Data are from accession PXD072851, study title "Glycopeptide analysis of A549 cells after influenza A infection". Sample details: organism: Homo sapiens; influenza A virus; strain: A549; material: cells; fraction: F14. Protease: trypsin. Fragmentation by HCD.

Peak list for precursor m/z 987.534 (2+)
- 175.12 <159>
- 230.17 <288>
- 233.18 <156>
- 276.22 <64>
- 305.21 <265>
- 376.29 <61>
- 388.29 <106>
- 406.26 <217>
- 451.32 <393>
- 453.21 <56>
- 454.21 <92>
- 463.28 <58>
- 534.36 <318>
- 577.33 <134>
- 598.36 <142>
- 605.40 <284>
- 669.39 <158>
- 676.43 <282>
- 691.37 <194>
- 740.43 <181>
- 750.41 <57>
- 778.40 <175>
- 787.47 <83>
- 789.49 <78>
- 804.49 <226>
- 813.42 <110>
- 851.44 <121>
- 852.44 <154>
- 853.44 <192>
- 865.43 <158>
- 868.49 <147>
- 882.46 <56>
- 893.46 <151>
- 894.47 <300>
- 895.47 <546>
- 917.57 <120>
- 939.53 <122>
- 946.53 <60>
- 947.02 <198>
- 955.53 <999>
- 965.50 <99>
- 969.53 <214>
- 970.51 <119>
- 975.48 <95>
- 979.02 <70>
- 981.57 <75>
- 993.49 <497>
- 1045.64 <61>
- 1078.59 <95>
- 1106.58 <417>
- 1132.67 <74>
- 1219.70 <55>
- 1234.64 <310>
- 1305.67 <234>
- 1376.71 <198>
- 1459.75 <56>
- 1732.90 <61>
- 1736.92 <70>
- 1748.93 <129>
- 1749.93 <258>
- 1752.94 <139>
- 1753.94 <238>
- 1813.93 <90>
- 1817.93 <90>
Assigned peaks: y1 (451.32), y2 (598.36), y3 (669.39), y4 (740.43), y5 (868.49), y6 (981.57), b1 (406.26), b2 (463.28), b3 (577.33), b4 (691.37), b5 (778.40), b6 (865.43), b7 (993.49), b8 (1106.58), b9 (1234.64), b10 (1305.67), b11 (1376.71), y2-CH4SO (534.36), y3-CH4SO (605.40), y4-CH4SO (676.43), y5-CH4SO (804.49), y6-CH4SO (917.57), y7-CH4SO (1045.64), y8-CH4SO (1132.67), y9-CH4SO (1219.70), b7-H2O (975.48), b12-CH4SO (1459.75), a5 (750.41), a7 (965.50), a8 (1078.59), p-CH4SO 2+ (955.53), p-NH3 2+ (979.02), whole tag (305.21)
Peptide call: [TMTpro]-TGNNSSQIQAAM[Oxidation]K[TMTpro], confident, 99%
Intensity explained: 60%
Cleavages seen: 12 of 12
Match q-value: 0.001
From protein: Mitochondrial import receptor subunit TOM70 (TOMM70, O94826)
Cleavage: one end was not made by the enzyme
Stretches of unproven order: none